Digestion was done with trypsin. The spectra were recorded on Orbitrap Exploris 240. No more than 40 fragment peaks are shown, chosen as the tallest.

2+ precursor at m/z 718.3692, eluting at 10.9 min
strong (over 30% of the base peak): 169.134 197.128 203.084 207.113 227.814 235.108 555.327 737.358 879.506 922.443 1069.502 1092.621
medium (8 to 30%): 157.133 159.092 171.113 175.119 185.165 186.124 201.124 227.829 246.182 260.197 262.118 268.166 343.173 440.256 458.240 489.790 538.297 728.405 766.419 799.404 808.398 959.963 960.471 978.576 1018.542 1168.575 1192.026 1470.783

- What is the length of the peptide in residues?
  A total of 13 residues.

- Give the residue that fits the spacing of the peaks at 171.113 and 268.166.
  The distance between the peaks is 97.053, which fits the residue mass of proline (P), 97.053.

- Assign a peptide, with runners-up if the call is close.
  {"GIPVFNAPYSNTR": "very strong, 99%"}

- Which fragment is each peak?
  171.113 is b2; 175.119 is y1; 268.166 is b3; 458.240 is internal-PVFN; 737.358 is y6; 808.398 is y7; 922.443 is y8; 1069.502 is y9; 1168.575 is y10